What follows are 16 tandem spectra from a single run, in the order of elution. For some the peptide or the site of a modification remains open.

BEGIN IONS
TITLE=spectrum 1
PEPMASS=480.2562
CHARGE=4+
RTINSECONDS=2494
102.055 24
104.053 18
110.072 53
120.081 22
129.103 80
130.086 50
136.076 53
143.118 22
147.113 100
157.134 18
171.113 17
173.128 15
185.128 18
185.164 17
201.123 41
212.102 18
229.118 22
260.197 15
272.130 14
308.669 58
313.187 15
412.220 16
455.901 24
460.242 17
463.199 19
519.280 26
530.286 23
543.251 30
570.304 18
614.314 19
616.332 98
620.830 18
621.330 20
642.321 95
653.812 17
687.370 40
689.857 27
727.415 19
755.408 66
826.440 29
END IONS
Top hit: VETPLHMAARAGHTEVAK, good
Fragment assignments:
y1 147.113
y1-H2O 129.103
immonium H 110.072
y1-NH3 130.086
a2 201.123
y13 2+ 689.857
immonium E 102.055
y15 3+ 530.286
b2 229.118
y12 2+ 621.330
immonium M 104.053
y13 3+ 460.242
b12 3+ 412.220

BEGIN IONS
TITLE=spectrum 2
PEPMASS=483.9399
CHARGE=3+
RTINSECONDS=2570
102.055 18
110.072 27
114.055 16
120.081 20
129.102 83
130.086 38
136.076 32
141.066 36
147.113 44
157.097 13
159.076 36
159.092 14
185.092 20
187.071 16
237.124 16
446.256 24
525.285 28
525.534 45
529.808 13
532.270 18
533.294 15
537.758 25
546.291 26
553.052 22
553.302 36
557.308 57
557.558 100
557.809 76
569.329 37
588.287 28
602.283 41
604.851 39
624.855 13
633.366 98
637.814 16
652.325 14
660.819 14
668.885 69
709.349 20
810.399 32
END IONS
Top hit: [Acetyl]-AAGAGARPAPRWVK, good
Fragment assignments:
y12 2+ 633.366
y1-H2O 129.102
y13 2+ 668.885
y1 147.113
y11 2+ 604.851
y1-NH3 130.086
y13 3+ 446.256
b2 185.092
b1 114.055
immonium W 159.092
a2 157.097
y12-NH3 2+ 624.855

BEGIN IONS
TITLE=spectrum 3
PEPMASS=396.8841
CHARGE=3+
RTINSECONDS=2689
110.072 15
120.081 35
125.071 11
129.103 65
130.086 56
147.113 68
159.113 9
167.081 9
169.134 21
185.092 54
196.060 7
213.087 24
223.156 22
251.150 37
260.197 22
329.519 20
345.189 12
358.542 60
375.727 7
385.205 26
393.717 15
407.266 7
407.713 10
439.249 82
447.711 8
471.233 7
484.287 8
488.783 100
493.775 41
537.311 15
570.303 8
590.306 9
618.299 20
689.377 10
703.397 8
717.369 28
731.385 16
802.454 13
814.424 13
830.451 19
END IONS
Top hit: DPVGREQFLK, firm
Fragment assignments:
y8 2+ 488.783
y7 2+ 439.249
y1 147.113
y1-H2O 129.103
y9 3+ 358.542
y1-NH3 130.086
a2 185.092
immonium F 120.081
b2 213.087
y2 260.197
y9 2+ 537.311
y6-H2O 802.454
y3 407.266
int(GREQ) 471.233

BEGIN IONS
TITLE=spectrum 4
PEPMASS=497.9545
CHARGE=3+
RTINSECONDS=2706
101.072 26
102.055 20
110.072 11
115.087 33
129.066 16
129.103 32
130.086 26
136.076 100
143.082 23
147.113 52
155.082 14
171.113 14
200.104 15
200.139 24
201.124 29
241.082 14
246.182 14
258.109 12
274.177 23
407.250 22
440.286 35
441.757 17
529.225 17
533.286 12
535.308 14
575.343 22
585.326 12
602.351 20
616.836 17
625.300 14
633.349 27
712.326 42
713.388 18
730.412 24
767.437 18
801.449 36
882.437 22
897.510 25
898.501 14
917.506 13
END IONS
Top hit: LRHPAPTMLSIQK, good
Fragment assignments:
y1 147.113
y1-H2O 129.103
y1-NH3 130.086
immonium Q 101.072
b3 407.250
b5 575.343
y8 917.506
immonium H 110.072
Looks chimeric with: AAGAEEYAQQEVVK (3+, m/z 498.25): b2 143.082, b3 200.104, y2 246.182, b6 529.225, y5 602.351, y6 730.412, y7 801.449

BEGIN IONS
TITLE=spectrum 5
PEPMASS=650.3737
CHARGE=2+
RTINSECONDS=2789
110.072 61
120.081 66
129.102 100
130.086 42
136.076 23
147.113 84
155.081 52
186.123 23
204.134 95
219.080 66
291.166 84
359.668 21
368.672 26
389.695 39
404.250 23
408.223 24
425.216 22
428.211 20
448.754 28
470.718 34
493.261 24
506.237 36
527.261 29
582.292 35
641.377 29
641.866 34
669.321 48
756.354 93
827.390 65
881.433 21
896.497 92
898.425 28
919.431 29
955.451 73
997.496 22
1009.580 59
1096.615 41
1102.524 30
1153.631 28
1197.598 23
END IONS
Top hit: AARLQINELSGK, good
Fragment assignments:
y1-H2O 129.102
y2 204.134
b8 896.497
y1 147.113
y3 291.166
b9 1009.580
y1-NH3 130.086
b10 1096.615
precursor-NH3 2+ 641.866
b11 1153.631
b8 2+ 448.754
y4 404.250
y2-H2O 186.123
Looks chimeric with: LPQQSHSAFGAASSSSGFGK (3+, m/z 650.98): y4 408.223, y6 582.292, y7 669.321, y8 756.354, y9 827.390, y10 898.425, y11 955.451, y12 1102.524

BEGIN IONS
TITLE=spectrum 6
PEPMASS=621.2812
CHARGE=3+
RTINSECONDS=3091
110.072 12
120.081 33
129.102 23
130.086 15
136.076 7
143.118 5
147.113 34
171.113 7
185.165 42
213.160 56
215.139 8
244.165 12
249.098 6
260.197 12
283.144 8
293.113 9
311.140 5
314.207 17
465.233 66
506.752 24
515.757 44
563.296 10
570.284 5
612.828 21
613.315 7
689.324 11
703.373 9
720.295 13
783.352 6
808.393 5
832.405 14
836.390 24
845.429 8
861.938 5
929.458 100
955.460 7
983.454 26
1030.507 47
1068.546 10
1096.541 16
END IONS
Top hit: [Gln->pyro-Glu]-QHLENDPGSNEDADIPK, good
Fragment assignments:
y1 147.113
y1-H2O 129.102
y1-NH3 130.086
b6 720.295
y2 244.165
immonium H 110.072
b2 249.098
Looks chimeric with: RSTTENFFLK (2+, m/z 621.83): y2 260.197, b6 689.324, b7 836.390, b8 983.454, b9 1096.541

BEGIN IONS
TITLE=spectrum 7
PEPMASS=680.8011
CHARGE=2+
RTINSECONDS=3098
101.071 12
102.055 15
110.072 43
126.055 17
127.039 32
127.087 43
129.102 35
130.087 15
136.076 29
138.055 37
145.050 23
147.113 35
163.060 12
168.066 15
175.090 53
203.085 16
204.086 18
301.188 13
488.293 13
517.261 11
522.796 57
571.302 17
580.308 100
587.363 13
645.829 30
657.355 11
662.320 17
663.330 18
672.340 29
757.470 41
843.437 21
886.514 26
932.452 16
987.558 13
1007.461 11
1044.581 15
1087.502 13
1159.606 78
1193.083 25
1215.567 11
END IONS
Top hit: GSEDEWEQVGPK, good
Fragment assignments:
y1-H2O 129.102
y1 147.113
y7 843.437
immonium E 102.055
y1-NH3 130.087
y3 301.188
y9 1087.502
immonium Q 101.071
y6 657.355

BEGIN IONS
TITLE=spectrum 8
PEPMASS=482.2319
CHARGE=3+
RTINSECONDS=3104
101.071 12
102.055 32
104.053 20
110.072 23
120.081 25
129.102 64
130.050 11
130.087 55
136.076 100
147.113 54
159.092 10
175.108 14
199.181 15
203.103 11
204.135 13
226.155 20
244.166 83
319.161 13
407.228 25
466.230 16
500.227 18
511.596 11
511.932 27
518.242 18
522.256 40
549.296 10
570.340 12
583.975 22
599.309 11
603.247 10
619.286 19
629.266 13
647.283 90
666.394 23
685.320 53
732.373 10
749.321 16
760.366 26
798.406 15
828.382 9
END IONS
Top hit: ERMTELYDYPK, firm
Fragment assignments:
immonium Y 136.076
b5 647.283
y2 244.166
y1-H2O 129.102
y1-NH3 130.087
y1 147.113
y5 685.320
y4 522.256
a1 102.055
b6 760.366
y3 407.228
immonium M 104.053
y2-H2O 226.155
a5 619.286
b4-H2O 500.227
b4 518.242
y6 798.406
b5-H2O 629.266
a6 732.373

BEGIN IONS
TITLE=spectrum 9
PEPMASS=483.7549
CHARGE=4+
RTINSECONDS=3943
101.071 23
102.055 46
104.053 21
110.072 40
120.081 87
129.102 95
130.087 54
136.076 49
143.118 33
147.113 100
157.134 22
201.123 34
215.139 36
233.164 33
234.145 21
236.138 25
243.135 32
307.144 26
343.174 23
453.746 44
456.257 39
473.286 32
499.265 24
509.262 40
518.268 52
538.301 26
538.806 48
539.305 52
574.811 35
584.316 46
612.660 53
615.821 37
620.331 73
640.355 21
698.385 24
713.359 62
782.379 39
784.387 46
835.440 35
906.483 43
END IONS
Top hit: ARDIQEALEACQTRISK, firm
Fragment assignments:
y1 147.113
y1-H2O 129.102
b6 713.359
y1-NH3 130.087
y9 2+ 518.268
immonium E 102.055
b5 584.316
y8 2+ 453.746
y8 906.483
y9-H2O 2+ 509.262
b4 456.257
y7 835.440
y10 2+ 574.811
b3 343.174
immonium Q 101.071
y2 234.145

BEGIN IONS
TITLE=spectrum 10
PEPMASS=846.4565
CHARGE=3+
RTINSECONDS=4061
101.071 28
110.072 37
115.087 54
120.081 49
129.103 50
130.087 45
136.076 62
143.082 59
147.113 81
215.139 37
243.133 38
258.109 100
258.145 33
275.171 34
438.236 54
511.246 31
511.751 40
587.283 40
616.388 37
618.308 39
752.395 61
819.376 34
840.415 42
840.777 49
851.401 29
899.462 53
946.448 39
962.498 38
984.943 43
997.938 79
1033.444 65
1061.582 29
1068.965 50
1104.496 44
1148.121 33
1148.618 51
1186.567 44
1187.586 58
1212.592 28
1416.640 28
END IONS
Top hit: LETGAPRPPATVTNAVSWRSEGIK, tentative
Fragment assignments:
y1 147.113
y7 2+ 438.236
y22 2+ isotope 1148.618
y1-H2O 129.103
precursor-NH3 3+ 840.777
y1-NH3 130.087
y8 962.498
b2 243.133
a2 215.139
y5-H2O 2+ 258.145
y22 2+ 1148.121
y9 1061.582

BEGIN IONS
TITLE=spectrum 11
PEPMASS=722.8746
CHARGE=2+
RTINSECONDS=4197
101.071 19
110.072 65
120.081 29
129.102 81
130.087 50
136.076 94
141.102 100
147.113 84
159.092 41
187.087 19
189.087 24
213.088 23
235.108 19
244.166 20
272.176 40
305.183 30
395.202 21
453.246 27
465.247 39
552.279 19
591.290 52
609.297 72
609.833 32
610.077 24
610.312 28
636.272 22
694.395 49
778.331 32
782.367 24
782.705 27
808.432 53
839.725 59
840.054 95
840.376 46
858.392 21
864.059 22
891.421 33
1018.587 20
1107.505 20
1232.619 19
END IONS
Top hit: TSHLQLQPLYTSG, good
Fragment assignments:
immonium Y 136.076
immonium H 110.072
b7 808.432
b8 2+ 453.246
b2 189.087
b9 1018.587
immonium Q 101.071

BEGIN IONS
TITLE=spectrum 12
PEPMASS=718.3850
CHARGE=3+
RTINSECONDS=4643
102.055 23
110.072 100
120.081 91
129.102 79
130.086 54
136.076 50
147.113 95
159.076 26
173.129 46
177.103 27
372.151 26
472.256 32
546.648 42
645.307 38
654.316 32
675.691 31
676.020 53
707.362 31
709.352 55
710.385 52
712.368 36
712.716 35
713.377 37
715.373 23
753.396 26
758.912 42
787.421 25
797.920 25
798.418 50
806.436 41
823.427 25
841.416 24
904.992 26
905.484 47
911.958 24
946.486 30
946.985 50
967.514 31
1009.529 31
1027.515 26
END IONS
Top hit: TGSVTLHTQTAIHFAEQLAK, good
Fragment assignments:
immonium H 110.072
y1 147.113
immonium F 120.081
y1-H2O 129.102
y1-NH3 130.086
y7 806.436
y8 2+ 472.256
y16 2+ 904.992
b2 159.076
y14 2+ 797.920
b17 2+ 911.958
immonium E 102.055

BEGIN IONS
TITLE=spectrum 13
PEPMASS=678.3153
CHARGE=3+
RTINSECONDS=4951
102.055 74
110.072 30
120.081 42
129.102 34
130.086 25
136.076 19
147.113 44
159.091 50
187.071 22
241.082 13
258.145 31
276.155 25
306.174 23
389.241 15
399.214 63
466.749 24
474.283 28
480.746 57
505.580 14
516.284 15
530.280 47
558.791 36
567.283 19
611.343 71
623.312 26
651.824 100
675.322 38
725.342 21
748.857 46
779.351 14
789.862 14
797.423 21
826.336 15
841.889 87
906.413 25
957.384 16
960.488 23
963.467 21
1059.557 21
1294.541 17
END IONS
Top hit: WYRTGDIALMDEQGFCK, good
Fragment assignments:
immonium E 102.055
immonium W 159.091
y1 147.113
immonium F 120.081
y1-H2O 129.102
y1-NH3 130.086
b8 963.467
immonium Y 136.076
y8 957.384
y7 826.336
b6 779.351
Looks chimeric with: RAFVHWYVGEGM[Oxidation]EEGEFSEAREDMAALEK (5+, m/z 678.71): y2 276.155, y3 389.241, b4 474.283, b5 611.343, b6 797.423, b7 960.488, b8 1059.557

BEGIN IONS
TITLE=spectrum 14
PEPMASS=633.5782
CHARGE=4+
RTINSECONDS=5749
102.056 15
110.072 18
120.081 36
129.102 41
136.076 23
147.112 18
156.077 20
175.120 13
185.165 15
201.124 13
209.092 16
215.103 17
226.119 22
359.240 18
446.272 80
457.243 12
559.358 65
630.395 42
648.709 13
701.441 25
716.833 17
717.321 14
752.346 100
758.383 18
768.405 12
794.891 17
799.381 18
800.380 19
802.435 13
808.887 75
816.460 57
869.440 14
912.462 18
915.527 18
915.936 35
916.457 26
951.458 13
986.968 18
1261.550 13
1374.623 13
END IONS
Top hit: NKPEDYQGGRTGEAIVDAALSALR, good
Fragment assignments:
b14 2+ 752.346
y4 446.272
b15 2+ 808.887
y5 559.358
y8 816.460
y6 630.395
b17 2+ 915.936
y7 701.441
immonium Y 136.076
b2-NH3 226.119
b15-NH3 2+ 800.380
y9 915.527
y3 359.240
b19 2+ 986.968
int(VD) 215.103
b13 2+ 716.833
immonium E 102.056
y1 175.120
int(LS) 201.124
b18 2+ 951.458

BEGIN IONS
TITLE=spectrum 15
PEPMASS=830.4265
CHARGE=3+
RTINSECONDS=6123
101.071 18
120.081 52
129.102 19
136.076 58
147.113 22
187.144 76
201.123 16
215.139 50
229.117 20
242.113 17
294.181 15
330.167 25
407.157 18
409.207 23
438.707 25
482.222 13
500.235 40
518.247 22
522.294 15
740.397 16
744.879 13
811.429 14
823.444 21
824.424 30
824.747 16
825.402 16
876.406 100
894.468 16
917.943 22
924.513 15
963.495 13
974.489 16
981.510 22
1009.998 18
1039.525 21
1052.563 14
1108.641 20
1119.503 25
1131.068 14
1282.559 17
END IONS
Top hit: AGQILQAELLAVYGADPGTQDSSGK, good
Fragment assignments:
y9 876.406
immonium Y 136.076
precursor-H2O 3+ 824.424
y12 1119.503
y9 2+ 438.707
y1 147.113
b11 1108.641
y1-H2O 129.102
int(YGAD) 407.157
a2 101.071
y13 1282.559
precursor-NH3 3+ 824.747
b9 924.513
b8 811.429

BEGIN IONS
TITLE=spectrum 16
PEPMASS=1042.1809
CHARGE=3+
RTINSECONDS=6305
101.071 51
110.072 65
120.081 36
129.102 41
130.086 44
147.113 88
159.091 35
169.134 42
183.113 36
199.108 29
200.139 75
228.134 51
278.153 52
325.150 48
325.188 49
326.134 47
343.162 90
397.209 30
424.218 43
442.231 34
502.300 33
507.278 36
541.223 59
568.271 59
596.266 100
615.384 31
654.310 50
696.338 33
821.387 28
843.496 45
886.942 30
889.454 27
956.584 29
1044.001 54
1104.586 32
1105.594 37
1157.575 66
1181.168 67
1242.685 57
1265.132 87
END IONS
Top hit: LESEHPDQAQAILSRLAEISDVWEEMK, tentative
Fragment assignments:
b5 596.266
y1 147.113
y22 2+ 1265.132
immonium H 110.072
a5 568.271
y2 278.153
immonium Q 101.071
y1-NH3 130.086
y1-H2O 129.102
immonium W 159.091
y6 821.387

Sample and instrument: Species: Mus musculus. Experimental condition: strain: C57BL/10J; extract: SDS lysate, MED FASP LysC and trypsin digest. The protease used was trypsin. Fragmentation by HCD; spectra measured on Q Exactive HF.